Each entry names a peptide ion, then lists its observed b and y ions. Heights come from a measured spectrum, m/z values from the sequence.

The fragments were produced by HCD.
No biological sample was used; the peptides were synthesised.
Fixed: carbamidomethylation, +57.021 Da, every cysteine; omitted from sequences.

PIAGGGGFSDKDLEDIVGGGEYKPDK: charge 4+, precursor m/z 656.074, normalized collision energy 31
1459.670 2% [b15]
1344.643 1% [b14]
1277.637 1% [y12]
1215.600 1% [b13]
1170.553 1% [y23^2]
1142.042 1% [y22^2]
1102.516 1% [b12]
1049.526 17% [y10]
987.489 1% [b11]
982.976 2% [y18^2]
950.458 74% [y9]
939.460 1% [y17^2]
893.436 16% [y8]
881.947 1% [y16^2]
859.394 4% [b10]
842.078 3% [y25^3]
836.415 9% [y7]
817.899 2% [y15^2]
804.384 19% [y24^3]
787.385 14% [b24^3]
786.881 17% [b16^2]
780.705 5% [y23^3]
761.697 1% [y22^3]
760.386 2% [y14^2]
744.367 2% [b9]
730.339 100% [b15^2]
703.844 2% [y13^2]
672.825 12% [b14^2]
657.336 7% [b8]
655.653 1% [y18^3]
650.351 10% [y5]
639.322 4% [y12^2]
608.304 9% [b13^2]
588.300 1% [y16^3]
581.809 3% [y11^2]
551.762 7% [b12^2]
525.267 29% [y10^2]
510.267 7% [b7]
507.259 1% [y14^3]
487.287 8% [y4]
475.733 46% [y9^2]
453.246 2% [b6]
447.222 18% [y8^2]
418.711 8% [y7^2]
396.224 2% [b5]
390.200 1% [y6^2]
388.208 1% [y11^3]
359.193 29% [y3]
339.203 7% [b4]
325.679 3% [y5^2]
282.181 18% [b3]
262.140 3% [y2]
211.144 41% [b2]
147.113 8% [y1]

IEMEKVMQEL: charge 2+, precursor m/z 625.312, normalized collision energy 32
1136.533 14% [y9]
1007.490 33% [y8]
876.450 26% [y7]
861.421 5% [b7]
730.380 16% [b6]
520.244 5% [y4]
503.217 7% [b4]
389.203 7% [y3]
243.134 100% [b2]
132.102 86% [y1]

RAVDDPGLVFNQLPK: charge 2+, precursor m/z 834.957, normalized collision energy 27
1512.806 1% [y14]
1425.749 46% [b13]
1312.664 13% [b12]
1227.673 9% [y11]
1184.606 6% [b11]
1112.646 48% [y10]
1070.563 9% [b10]
1015.594 1% [y9]
958.572 1% [y8]
923.495 26% [b9]
845.488 3% [y7]
824.426 17% [b8]
761.904 1% [b14^2]
746.420 5% [y6]
713.378 11% [b13^2]
711.342 3% [b7]
656.836 28% [b12^2]
654.321 1% [b6]
599.351 4% [y5]
592.807 6% [b11^2]
557.268 100% [b5]
535.785 5% [b10^2]
485.308 2% [y4]
462.251 10% [b9^2]
442.241 25% [b4]
412.717 3% [b8^2]
357.250 8% [y3]
327.214 1% [b3]
244.166 79% [y2]
228.146 1% [b2]
147.113 6% [y1]

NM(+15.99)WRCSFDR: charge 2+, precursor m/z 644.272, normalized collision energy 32
1113.424 15% [b8]
684.277 26% [y5]
604.266 44% [b4]
524.246 11% [y4]
513.732 13% [y7^2]
437.214 5% [y3]
420.693 4% [y6^2]
290.146 4% [y2]
262.086 10% [b2]
175.119 100% [y1]

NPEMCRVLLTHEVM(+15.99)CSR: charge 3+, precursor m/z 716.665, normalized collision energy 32
1214.602 51% [b10]
1113.554 35% [b9]
1035.435 32% [y8]
1000.470 32% [b8]
934.387 55% [y7]
904.425 45% [y14^2]
887.386 15% [b7]
838.905 12% [y13^2]
797.328 87% [y6]
740.855 58% [b12^2]
676.334 31% [b11^2]
569.217 34% [y4]
518.221 37% [y8^2]
500.739 20% [b8^2]
467.697 100% [y7^2]
444.197 15% [b7^2]
422.182 12% [y3]
341.146 35% [b3]
212.103 32% [b2]
175.119 19% [y1]

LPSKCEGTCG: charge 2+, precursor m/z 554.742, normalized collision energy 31
995.392 17% [y9]
898.339 21% [y8]
873.413 10% [b8]
811.307 4% [y7]
772.366 3% [b7]
715.344 3% [b6]
683.212 3% [y6]
586.302 1% [b5]
523.182 1% [y5]
517.226 2% [b9^2]
498.200 100% [y9^2]
449.673 1% [y8^2]
437.210 2% [b8^2]
426.271 1% [b4]
394.139 2% [y4]
386.687 1% [b7^2]
337.118 3% [y3]
298.176 1% [b3]
236.070 35% [y2]
211.144 8% [b2]

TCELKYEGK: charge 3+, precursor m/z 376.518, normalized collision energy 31
737.419 36% [y6]
624.335 24% [y5]
513.750 74% [y8^2]
496.240 77% [y4]
391.128 32% [b3]
369.213 18% [y6^2]
262.086 51% [b2]
204.134 100% [y2]
147.113 47% [y1]

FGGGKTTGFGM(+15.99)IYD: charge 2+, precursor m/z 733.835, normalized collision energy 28
1319.594 2% [y13]
1262.572 2% [y12]
1205.551 1% [y11]
1170.561 44% [b12]
1057.477 46% [b11]
1020.434 1% [y9]
919.387 1% [y8]
910.442 21% [b10]
853.420 20% [b9]
818.339 2% [y7]
761.317 1% [y6]
706.352 9% [b8]
667.316 5% [b13^2]
649.330 10% [b7]
614.249 3% [y5]
585.784 22% [b12^2]
557.228 2% [y4]
548.283 7% [b6]
529.242 100% [b11^2]
455.725 16% [b10^2]
447.235 7% [b5]
410.192 8% [y3]
319.140 3% [b4]
297.108 81% [y2]
262.119 3% [b3]
205.097 8% [b2]
134.045 2% [y1]

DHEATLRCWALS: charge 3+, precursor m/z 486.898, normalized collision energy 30
1240.553 14% [b10]
677.322 20% [b11^2]
620.780 91% [b10^2]
585.261 54% [b9^2]
492.222 33% [b8^2]
453.173 9% [b4]
382.136 27% [b3]
253.093 81% [b2]
219.134 40% [y2]
110.071 14% [Imm-H]
106.050 100% [y1]

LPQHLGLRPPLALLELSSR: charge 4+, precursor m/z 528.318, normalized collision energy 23
915.552 1% [b8]
888.515 1% [y8]
886.531 1% [y16^2]
881.541 1% [b16^2]
824.998 26% [b15^2]
818.001 1% [y15^2]
817.478 1% [y7]
761.459 8% [y14^2]
760.477 28% [b14^2]
703.935 100% [b13^2]
666.393 47% [y18^3]
647.393 59% [b12^2]
634.042 3% [y17^3]
617.040 2% [b17^3]
611.875 5% [b11^2]
591.310 43% [y5]
589.346 1% [b5]
588.029 3% [b16^3]
550.335 9% [b15^3]
507.321 8% [b14^3]
476.262 2% [b4]
469.626 9% [b13^3]
462.267 32% [y4]
444.761 1% [y8^2]
431.931 7% [b12^3]
409.243 3% [y7^2]
408.252 1% [b11^3]
352.701 11% [y6^2]
349.183 24% [y3]
296.158 3% [y5^2]
295.176 1% [b5^2]
262.151 4% [y2]
231.637 5% [y4^2]
211.144 1% [b2]
175.119 1% [y1]

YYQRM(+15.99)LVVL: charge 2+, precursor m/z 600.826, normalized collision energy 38
1069.550 7% [b8]
1037.581 3% [y8]
970.482 65% [b7]
874.518 8% [y7]
871.413 100% [b6]
758.329 58% [b5]
746.459 3% [y6]
611.294 28% [b4]
455.193 4% [b3]
436.210 9% [b6^2]
379.668 52% [b5^2]
327.134 17% [b2]
306.150 11% [b4^2]
231.170 62% [y2]
132.102 32% [y1]

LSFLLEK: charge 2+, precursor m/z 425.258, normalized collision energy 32
736.424 100% [y6]
649.392 55% [y5]
502.324 32% [y4]
461.276 10% [b4]
389.239 51% [y3]
348.192 48% [b3]
325.200 1% [y5^2]
276.155 39% [y2]
201.123 22% [b2]
147.113 20% [y1]